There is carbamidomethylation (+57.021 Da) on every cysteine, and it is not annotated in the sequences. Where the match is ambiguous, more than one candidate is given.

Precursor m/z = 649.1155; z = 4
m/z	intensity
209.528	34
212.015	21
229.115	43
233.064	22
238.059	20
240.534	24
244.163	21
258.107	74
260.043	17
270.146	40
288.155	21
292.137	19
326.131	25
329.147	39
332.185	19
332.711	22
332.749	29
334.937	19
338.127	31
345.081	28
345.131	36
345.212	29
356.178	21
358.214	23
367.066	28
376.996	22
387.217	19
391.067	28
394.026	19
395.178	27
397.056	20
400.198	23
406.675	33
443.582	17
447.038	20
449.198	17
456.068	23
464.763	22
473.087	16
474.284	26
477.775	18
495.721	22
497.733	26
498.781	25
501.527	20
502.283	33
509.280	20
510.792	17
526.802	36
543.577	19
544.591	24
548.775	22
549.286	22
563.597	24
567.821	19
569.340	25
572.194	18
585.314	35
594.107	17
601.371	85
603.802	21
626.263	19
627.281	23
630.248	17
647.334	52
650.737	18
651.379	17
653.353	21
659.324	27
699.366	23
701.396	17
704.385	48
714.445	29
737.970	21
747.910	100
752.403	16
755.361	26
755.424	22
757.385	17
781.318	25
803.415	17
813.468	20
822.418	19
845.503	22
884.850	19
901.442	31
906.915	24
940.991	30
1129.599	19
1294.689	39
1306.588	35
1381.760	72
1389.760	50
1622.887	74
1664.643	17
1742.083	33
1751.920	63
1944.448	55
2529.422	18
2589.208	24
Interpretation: KIEGDVIQLRNDLQEQLPFIPK
Estimated probability: 90%
PTMs: none | Formula: C117H193N31O35 | Calculated monoisotopic mass: 2592.4275 Da | Cleavages seen: 10 of 21 | Protein match: Large ribosomal subunit protein mL49 (IMG2, P25642) | Location: 95-116 | Residues whose order the peaks leave open: K1-V6, Q8-L9, R10-D12, P18-I20, P21-K22
Identified fragments: y2 at 244.163 | y8-NH3++ at 477.775 | b9++ at 498.781 | b10-H2O++ at 567.821 | y5 at 601.371 | y16+++ at 651.379 | y6 at 714.445 | b13++ at 747.910 | b7 at 755.424 | b14-NH3++ at 803.415 | b12 at 1381.760 | b14 at 1622.887 | b15 at 1751.920

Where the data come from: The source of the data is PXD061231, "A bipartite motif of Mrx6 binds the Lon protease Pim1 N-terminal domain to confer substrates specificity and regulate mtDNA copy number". Sample origin: Saccharomyces cerevisiae. Recorded for this sample: material: mitochondria. Proteins were digested with trypsin. The instrument was impact II. Fragment m/z values are singly charged equivalents where a charge could be assigned, and as recorded otherwise.